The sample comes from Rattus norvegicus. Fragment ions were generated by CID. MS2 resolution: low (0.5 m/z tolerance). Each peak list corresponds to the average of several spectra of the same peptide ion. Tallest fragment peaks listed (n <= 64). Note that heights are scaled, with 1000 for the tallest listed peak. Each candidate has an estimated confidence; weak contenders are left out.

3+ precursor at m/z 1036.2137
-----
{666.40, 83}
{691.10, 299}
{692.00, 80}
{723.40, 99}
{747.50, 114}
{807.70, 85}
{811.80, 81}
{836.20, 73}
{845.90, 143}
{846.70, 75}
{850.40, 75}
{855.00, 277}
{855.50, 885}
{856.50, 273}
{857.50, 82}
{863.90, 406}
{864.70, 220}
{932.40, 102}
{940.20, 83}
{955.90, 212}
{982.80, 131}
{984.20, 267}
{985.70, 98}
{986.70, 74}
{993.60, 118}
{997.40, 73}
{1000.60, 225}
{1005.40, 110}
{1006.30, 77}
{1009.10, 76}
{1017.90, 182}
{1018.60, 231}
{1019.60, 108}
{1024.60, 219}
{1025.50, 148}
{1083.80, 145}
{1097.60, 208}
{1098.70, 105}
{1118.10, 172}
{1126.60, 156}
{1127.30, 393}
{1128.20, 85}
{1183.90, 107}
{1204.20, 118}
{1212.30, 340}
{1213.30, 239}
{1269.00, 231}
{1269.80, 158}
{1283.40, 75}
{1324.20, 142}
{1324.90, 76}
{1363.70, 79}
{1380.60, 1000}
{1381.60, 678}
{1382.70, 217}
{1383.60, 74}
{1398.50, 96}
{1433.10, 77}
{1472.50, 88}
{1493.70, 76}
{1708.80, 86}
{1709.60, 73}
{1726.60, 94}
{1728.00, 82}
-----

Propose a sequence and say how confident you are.
ELAEQLGLSTGEKEKLPGELEPVQAAQNK
Probability: 0.99

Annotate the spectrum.
747.50	y14²⁺
807.70	b15²⁺
811.80	y15²⁺
855.00	b16-H2O²⁺
855.50	y8
856.50	y8+i
863.90	b16²⁺
940.20	y17²⁺
984.20	y9
1005.40	b19²⁺
1083.80	y20²⁺
1097.60	y10
1098.70	y10+i
1126.60	b21²⁺
1127.30	y21²⁺
1183.90	y22²⁺
1212.30	y23²⁺
1269.00	y24²⁺
1283.40	y12
1363.70	y13-NH3
1380.60	y13
1381.60	y13+i
1433.10	y27²⁺
1493.70	y14
1708.80	b16-H2O

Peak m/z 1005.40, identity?
That peak, m/z 1005.40, is b19²⁺: the first 19 residues (ELAEQLGLSTGEKEKLPGE), charge 2+.

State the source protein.
Eukaryotic translation initiation factor 3 subunit G (Eif3g, Q5RK09), residues 181 to 209.